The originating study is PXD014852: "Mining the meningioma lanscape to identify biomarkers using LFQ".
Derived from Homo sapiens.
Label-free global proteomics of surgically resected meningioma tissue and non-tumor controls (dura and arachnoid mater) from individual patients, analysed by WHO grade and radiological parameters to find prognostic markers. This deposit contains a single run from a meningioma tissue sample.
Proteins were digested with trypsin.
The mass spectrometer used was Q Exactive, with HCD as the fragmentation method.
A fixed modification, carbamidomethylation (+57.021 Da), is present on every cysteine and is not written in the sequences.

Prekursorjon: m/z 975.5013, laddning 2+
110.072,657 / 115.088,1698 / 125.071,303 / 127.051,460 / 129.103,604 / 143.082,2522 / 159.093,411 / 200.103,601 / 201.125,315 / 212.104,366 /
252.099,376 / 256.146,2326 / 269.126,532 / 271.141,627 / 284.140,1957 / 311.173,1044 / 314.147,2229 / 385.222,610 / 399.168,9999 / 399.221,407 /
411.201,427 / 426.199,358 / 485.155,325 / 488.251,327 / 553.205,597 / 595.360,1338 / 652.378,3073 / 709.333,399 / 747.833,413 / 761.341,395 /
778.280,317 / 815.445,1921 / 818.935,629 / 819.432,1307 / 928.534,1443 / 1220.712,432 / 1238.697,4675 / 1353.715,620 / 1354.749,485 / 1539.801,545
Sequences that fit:
1. [Carbamyl]-VGNPWDPNVLYGPLHTK (good, 85%)
Molecular formula: C90H132N24O25 | Theoretical neutral mass: 1948.9795 Da | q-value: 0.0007 | Protein match: Alpha-aminoadipic semialdehyde dehydrogenase (ALDH7A1, P49419) | Protein positions: 359-375 | Residues the ladder does not order: P7-V9, P13-L14, H15-K17
Explained peaks: 110.072 Imm-H, 115.088 a1, 129.103 y1-H2O, 143.082 b1, 159.093 Imm-W, 200.103 b2, 212.104 internal NP, 256.146 internal PW-CO, 269.126 internal GNP, 284.140 internal PW, 311.173 internal PNV, 314.147 b3, 385.222 y3, 399.168 internal PWD, 411.201 b4, 426.199 internal DPNV, 595.360 y5, 652.378 y6, 709.333 internal PWDPNV, 815.445 y7, 818.935 y14++, 928.534 y8, 1238.697 y11, 1353.715 y12, 1539.801 y13